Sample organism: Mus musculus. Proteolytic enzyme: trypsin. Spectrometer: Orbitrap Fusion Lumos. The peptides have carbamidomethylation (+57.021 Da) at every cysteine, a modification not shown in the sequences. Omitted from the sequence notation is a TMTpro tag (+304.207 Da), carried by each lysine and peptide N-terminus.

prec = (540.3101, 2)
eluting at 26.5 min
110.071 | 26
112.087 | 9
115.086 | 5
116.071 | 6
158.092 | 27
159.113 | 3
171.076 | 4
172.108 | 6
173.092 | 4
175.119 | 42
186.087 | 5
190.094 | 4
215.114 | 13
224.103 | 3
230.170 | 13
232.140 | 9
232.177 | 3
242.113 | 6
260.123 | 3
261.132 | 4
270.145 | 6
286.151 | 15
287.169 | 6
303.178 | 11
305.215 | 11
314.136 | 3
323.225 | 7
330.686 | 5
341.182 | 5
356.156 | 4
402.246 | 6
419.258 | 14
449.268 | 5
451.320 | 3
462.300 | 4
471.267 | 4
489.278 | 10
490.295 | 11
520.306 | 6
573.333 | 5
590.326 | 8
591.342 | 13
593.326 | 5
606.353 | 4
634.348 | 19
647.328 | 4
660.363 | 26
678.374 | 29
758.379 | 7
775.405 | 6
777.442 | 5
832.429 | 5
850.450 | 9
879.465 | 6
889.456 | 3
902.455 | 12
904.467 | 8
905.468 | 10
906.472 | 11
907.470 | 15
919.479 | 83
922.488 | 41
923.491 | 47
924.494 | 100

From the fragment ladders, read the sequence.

The precursor is at m/z 540.3101, its charge is 2+, and its neutral mass is 1078.606 Da.

We read the y series from the C-terminus, starting from water plus a proton (19.018):
y1 175.119: +156.101 = R
y2 232.140: +57.021 = G
y3 303.178: +71.038 = A
y4 402.246: +99.068 = V
y5 489.278: +87.032 = S
y6 590.326: +101.048 = T
Step from the last y ion to MH+: 489.29 = a gap that fits A + N, or G + Q, after taking off the terminal +304.21 (order open)

b series from the N-terminal end, starting value H+ (1.007):
b1 419.258: +418.251 = N with the terminal +304.21
b2 490.295: +71.037 = A
b3 591.342: +101.047 = T
b4 678.374: +87.032 = S
b5 777.442: +99.068 = V
From the last b ion up to MH+ less water: 284.16 = a gap that fits Q + R (order open)

The matching sequence is NATSVAGR, which has a calculated mass of 1078.606 Da.

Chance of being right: 99%
Interpreted peaks: 175.119 -> y1+, 232.140 -> y2+, 303.178 -> y3+, 402.246 -> y4+, 489.278 -> y5+, 590.326 -> y6+, 419.258 -> b1+, 490.295 -> b2+, 591.342 -> b3+, 678.374 -> b4+, 777.442 -> b5+, 158.092 -> y1-NH3+, 215.114 -> y2-NH3+, 286.151 -> y3-NH3+, 471.267 -> y5-H2O+, 573.333 -> b3-H2O+, 660.363 -> b4-H2O+, 462.300 -> a2+, 242.113 -> ATS-H2O internal, 260.123 -> ATS internal, 112.087 -> immonium R-NH3, 305.215 -> cleaved tag